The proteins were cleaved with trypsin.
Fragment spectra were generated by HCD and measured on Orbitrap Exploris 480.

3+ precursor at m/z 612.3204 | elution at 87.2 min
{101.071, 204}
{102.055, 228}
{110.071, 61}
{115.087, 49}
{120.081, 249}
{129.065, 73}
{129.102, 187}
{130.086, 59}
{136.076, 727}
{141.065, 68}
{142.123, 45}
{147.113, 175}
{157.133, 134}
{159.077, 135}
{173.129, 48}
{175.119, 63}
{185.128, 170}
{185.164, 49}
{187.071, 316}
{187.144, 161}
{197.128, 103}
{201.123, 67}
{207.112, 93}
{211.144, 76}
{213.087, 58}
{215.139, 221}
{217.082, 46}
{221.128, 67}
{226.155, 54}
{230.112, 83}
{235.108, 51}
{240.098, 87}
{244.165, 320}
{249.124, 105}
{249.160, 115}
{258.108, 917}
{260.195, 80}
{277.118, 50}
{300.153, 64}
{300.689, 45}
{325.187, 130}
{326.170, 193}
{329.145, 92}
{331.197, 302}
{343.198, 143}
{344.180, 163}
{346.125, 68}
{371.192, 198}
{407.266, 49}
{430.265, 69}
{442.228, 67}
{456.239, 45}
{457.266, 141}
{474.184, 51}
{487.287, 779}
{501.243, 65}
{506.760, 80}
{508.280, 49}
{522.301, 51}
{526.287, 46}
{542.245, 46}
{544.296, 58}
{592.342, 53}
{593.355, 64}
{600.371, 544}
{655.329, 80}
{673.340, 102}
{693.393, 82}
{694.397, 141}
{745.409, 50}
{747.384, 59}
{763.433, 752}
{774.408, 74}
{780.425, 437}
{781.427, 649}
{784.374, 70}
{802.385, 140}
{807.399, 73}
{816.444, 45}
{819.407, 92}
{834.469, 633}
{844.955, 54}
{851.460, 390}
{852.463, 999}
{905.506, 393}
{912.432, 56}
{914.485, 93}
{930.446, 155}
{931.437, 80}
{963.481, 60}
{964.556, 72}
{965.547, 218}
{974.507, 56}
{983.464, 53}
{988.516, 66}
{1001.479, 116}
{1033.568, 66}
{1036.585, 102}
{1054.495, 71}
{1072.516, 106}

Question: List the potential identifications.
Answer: LTELSEEQAAYIGVSPK, 99%

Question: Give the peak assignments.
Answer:
Q immonium	101.071
E immonium	102.055
y1-H2O	129.102
y1-NH3	130.086
Y immonium	136.076
y1	147.113
LS-CO internal	173.129
a2	187.144
b2-H2O	197.128
LS internal	201.123
AY-CO internal	207.112
b2	215.139
SE internal	217.082
y2-H2O	226.155
AY internal	235.108
y2	244.165
y6++	300.689
b3-H2O	326.170
EQA internal	329.145
y3	331.197
b3	344.180
SEE internal	346.125
y4	430.265
b4	457.266
SEEQ internal	474.184
y5	487.287
y10-H2O++	508.280
b5-H2O	526.287
b5	544.296
y6	600.371
b6-H2O	655.329
b6	673.340
y7	763.433
b7-H2O	784.374
b7	802.385
y8	834.469
y9	905.506
b8-H2O	912.432
b8	930.446
b9-H2O	983.464
b9	1001.479
y10	1033.568
b10-H2O	1054.495
b10	1072.516
Looks chimeric with: ADALASTANFLK, charge 2, m/z 611.33; its peaks: b2 187.071, b3 258.108, y2 260.195, b4 371.192, y3 407.266, b5 442.228, y5 592.342, y6 693.393, y7 780.425, y8 851.460